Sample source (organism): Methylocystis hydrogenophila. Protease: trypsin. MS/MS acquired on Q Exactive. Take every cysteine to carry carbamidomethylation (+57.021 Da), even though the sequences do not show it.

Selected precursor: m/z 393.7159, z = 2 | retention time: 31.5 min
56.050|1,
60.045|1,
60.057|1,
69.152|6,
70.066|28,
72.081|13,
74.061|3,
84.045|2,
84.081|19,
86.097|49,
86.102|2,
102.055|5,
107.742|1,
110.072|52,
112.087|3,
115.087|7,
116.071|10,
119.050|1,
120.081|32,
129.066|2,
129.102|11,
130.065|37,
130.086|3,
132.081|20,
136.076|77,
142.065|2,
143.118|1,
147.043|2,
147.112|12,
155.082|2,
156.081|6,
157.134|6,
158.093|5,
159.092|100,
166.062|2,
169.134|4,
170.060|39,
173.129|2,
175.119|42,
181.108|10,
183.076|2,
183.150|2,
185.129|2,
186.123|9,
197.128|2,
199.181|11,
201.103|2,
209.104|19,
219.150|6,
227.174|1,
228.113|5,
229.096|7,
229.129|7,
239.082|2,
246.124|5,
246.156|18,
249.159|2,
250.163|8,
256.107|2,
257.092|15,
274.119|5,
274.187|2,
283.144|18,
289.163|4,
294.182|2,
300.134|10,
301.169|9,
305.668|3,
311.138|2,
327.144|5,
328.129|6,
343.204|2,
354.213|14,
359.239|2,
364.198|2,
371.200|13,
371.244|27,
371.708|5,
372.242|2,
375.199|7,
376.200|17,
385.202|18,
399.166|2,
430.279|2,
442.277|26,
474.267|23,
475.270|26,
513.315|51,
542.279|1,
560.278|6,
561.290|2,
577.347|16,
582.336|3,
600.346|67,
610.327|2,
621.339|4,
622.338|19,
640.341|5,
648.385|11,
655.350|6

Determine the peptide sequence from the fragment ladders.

The precursor ion (m/z 393.7159, charge 2+) has a neutral mass of 785.417 Da.

Reading the y ions from the C-terminus, with water plus a proton (19.018) as the start:
y1 175.119: +156.101 = R
y2 274.187: +99.068 = V
y3 371.244: +97.057 = P
y4 442.277: +71.033 = A
y5 513.315: +71.038 = A
y6 600.346: +87.031 = S
From the final y ion to the full peptide (MH+): 186.08 = W

WSAAPVR matches; calculated mass 785.418 Da.

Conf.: near certain
Matched peaks:
- imm S, 60.05
- imm P, 70.07
- imm V, 72.08
- imm R-NH3, 112.09
- y1-NH3, 158.09
- imm W, 159.09
- y1, 175.12
- a2, 246.12
- b2-H2O, 256.11
- b2, 274.12
- y2, 274.19
- b3-H2O, 327.14
- y3-NH3, 354.21
- y3, 371.24
- parent-NH3²⁺, 385.20
- y4, 442.28
- y5, 513.32
- y6-H2O, 582.34
- y6, 600.35